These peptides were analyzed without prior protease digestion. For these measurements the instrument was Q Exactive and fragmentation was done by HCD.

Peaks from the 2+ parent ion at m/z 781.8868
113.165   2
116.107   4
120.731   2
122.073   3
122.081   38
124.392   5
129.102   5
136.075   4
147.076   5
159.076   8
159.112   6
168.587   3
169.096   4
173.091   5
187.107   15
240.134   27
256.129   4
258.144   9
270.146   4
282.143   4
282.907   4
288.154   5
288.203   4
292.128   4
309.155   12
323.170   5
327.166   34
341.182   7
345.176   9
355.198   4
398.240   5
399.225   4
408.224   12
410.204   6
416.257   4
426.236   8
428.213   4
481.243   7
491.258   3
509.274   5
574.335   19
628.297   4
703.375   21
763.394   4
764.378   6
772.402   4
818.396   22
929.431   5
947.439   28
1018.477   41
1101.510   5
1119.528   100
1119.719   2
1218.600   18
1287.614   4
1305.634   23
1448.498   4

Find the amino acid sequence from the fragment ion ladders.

With a charge of 2+, the precursor at m/z 781.8868 amounts to 1561.759 Da as a neutral molecule.

In the y series, reading runs from the C-terminus and begins at water plus a proton (19.018):
y2 288.203: +269.185 = perhaps L/I + R (order unknown)
y3 416.257: +128.054 = Q
y5 574.335: +158.078 = perhaps A + S, or G + T (order unknown)
y6 703.375: +129.040 = E
y7 818.396: +115.021 = D
y8 947.439: +129.043 = E
y9 1018.477: +71.038 = A
y10 1119.528: +101.051 = T
y11 1218.600: +99.072 = V
y12 1305.634: +87.034 = S
Delta mass, final y ion to intact peptide (MH+): 257.13 = perhaps A + W, or E + K, or R + T (order unknown)

b series, N-terminal end first, starting from the mass of a proton (1.007):
b2 159.076: +158.069 = perhaps A + S, or G + T (order unknown)
b3 258.144: +99.068 = V
b4 345.176: +87.032 = S

What the steps support is {158.069}VSVTAEDE{158.078}Q{269.185}; they leave the rest open.

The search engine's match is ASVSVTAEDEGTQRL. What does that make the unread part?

AS accounts for the 158.069 gap (calc. 158.069).
GT accounts for the 158.078 gap (calc. 158.069).
RL accounts for the 269.185 gap (calc. 269.185).
Total: 1561.758 Da calculated, 1561.759 Da from the precursor.

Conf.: 0.99
Identified fragments: b2+ = 159.076, internal-SV-CO = 159.112, internal-SV-H2O = 169.096, internal-TA = 173.091, internal-SV = 187.107, b3-H2O+ = 240.134, b3+ = 258.144, internal-SVT-H2O = 270.146, internal-SVT = 288.154, y2+ = 288.203, b4-H2O+ = 327.166, b4+ = 345.176, y3+ = 416.257, b5-H2O+ = 426.236, y5+ = 574.335, y6+ = 703.375, y7+ = 818.396, y8-H2O+ = 929.431, y8+ = 947.439, y9+ = 1018.477, y10-H2O+ = 1101.510, y10+ = 1119.528, y11+ = 1218.600, y12-H2O+ = 1287.614, y12+ = 1305.634